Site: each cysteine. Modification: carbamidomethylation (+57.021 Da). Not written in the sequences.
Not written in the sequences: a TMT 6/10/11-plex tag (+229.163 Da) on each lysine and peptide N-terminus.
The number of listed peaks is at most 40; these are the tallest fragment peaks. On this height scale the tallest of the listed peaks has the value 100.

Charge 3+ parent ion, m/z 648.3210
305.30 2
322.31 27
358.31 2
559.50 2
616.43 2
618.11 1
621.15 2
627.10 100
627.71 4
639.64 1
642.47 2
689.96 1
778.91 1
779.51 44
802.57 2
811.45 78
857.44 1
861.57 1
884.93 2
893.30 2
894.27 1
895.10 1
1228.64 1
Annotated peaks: 322.31 [y2 +FR]; 1228.64 [y12]; 811.45 [b14++]; 802.57 [b14-H2O++]; 642.47 [p-H2O+++]
Rank 1: SLERPSSSASM[Oxidation]AGDFR
Conf.: 90%
Also possible: nothing close
Mods: oxidation on M11
Molecular formula: C77[13C]4H132N23[15N]O29S
Error: -0.3 ppm
Explained intensity: 39%
Protein match: Sorbin and SH3 domain-containing protein 2 (Sorbs2, Q3UTJ2)
Position in protein: 319-334
Precursor neutral mass: 1941.941 Da
Order not fixed by the main ion series: S1-R4, P5-D14, F15-R16

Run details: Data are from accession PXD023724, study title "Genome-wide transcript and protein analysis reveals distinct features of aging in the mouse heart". The sample analysed here came from Mus musculus. Conditions of this sample: strain: Diversity Outbred; material: heart; mixed in run: 10 mice of ages 6, 12 and 18 months, both sexes. Peptides were generated by digestion with trypsin. The mass spectrometer used was Orbitrap Fusion, with CID as the fragmentation method. Fragment masses are of low resolution, good to about 0.5 m/z.